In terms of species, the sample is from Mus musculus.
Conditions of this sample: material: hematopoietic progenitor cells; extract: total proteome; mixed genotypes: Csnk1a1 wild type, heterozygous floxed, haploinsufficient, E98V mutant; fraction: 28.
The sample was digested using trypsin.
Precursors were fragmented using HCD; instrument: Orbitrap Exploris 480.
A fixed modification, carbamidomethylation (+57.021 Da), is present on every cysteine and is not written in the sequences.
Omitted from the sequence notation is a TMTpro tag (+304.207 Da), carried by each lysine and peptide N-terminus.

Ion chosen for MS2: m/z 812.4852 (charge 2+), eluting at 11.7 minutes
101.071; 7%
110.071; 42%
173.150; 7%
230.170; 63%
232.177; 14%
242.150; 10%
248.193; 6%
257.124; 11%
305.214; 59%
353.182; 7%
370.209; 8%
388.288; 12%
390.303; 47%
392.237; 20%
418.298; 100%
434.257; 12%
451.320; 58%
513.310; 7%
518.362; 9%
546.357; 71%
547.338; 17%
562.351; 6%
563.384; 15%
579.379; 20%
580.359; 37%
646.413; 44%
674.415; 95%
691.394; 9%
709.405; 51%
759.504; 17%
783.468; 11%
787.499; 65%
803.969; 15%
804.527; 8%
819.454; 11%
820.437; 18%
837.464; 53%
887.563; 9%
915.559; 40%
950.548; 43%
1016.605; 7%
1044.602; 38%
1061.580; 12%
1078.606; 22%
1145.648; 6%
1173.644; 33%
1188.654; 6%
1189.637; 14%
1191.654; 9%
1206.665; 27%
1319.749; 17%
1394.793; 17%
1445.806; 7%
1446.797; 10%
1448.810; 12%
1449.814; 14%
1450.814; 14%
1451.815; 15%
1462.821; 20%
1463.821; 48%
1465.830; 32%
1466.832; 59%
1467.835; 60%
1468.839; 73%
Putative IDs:
1. LQQLQEEK (prob. 0.50)
2. IQQLQEEK (prob. 0.50)
I/L variants: identical fragment masses.
Peak assignments (first sequence):
mz,ion
101.071,imm Q
242.150,QL internal
257.124,QQ internal
305.214,cleaved tag
370.209,QQL internal
390.303,a1
418.298,b1
451.320,y1
518.362,a2
546.357,b2
562.351,y2-H2O
580.359,y2
674.415,b3
691.394,y3-H2O
709.405,y3
759.504,a4
787.499,b4
803.969,parent-NH3²⁺
819.454,y4-H2O
820.437,y4-NH3
837.464,y4
887.563,a5
915.559,b5
950.548,y5
1016.605,a6
1044.602,b6
1061.580,y6-NH3
1078.606,y6
1145.648,a7
1173.644,b7
1188.654,y7-H2O
1189.637,y7-NH3
1206.665,y7